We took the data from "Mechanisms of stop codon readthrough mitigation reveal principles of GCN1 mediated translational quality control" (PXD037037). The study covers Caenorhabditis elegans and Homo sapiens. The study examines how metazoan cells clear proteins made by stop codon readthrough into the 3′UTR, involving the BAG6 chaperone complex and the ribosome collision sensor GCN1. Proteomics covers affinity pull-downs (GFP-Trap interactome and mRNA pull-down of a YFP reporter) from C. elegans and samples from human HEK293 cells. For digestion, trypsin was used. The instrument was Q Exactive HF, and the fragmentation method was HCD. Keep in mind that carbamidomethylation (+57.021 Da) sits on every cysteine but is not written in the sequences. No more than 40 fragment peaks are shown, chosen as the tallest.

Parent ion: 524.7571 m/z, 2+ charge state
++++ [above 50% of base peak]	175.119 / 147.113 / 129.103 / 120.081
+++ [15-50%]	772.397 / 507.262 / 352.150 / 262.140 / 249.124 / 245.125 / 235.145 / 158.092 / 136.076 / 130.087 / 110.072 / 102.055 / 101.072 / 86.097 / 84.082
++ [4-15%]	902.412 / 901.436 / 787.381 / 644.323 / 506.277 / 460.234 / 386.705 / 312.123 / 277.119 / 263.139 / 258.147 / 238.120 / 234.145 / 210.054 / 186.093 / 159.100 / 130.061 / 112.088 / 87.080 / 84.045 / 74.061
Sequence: FEQRPEDK (0.99)
Mods: none
Formula: C45H69N13O16
Mass error: +1.1 ppm
Bonds covered: 5 of 7
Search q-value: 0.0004
Protein: Wings apart-like protein homolog 1 (wapl-1, H2L0H5)
Protein's organism: Caenorhabditis elegans
Measured neutral mass: 1047.500 Da
Peak annotations:
m/z 147.113: y1
m/z 262.140: y2
m/z 644.323: y5
m/z 772.397: y6
m/z 386.705: y6^2+
m/z 901.436: y7
m/z 277.119: b2
m/z 787.381: b6
m/z 902.412: b7
m/z 129.103: y1-18
m/z 130.087: y1-17
m/z 249.124: a2
m/z 84.045: imm(E-18)
m/z 84.082: imm(K-17)
m/z 101.072: imm(Q)
m/z 102.055: imm(E)
m/z 112.088: imm(R-17)
m/z 120.081: imm(F)